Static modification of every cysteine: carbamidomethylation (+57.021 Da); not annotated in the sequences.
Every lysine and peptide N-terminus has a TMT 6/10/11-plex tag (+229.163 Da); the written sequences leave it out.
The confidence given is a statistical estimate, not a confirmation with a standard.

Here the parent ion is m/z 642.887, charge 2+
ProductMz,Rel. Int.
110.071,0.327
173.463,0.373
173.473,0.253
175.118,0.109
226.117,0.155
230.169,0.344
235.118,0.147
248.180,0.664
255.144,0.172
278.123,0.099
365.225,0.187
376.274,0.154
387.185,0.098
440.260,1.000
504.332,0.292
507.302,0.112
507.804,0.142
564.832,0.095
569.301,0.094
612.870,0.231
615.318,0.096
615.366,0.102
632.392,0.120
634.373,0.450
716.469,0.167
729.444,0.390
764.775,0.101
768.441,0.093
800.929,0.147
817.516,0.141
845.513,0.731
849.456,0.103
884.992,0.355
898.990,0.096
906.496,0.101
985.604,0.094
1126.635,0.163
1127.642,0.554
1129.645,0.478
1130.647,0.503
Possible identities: {"KEEPAPR": "95%"}
Formula: C51[13C]8H99N13[15N]2O16
Calculated mass: 1283.7603 Da
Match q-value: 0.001
Source protein: Coronin (CTHT_0070970, G0SFI7)
Protein positions: 447-453
Measured neutral mass: 1283.759 Da
Stretches of unproven order: K1-E2, P4-A5
Peak labels: 440.260 y(4), 845.513 b(3), 634.373 parent-NH3^2, 230.169 tag ion, 255.144 y(2)-NH3, 716.469 b(2), 507.804 b(5)^2 13C, 817.516 a(3), 507.302 b(5)^2, 175.118 y(1), 569.301 y(5)

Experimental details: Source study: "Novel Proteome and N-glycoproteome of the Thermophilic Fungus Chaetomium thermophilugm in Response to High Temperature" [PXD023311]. The specimen is from Thermochaetoides thermophila. Sample details: strain: CGMCC 3.17990; material: mycelium; medium: CCM medium; time: 3 days growth; temperature: 30, 50 and 55 °C mixed in one TMT set; fraction: 12. The protease used was trypsin. The peptide ions were fragmented by HCD; the mass spectrometer was Q Exactive Plus.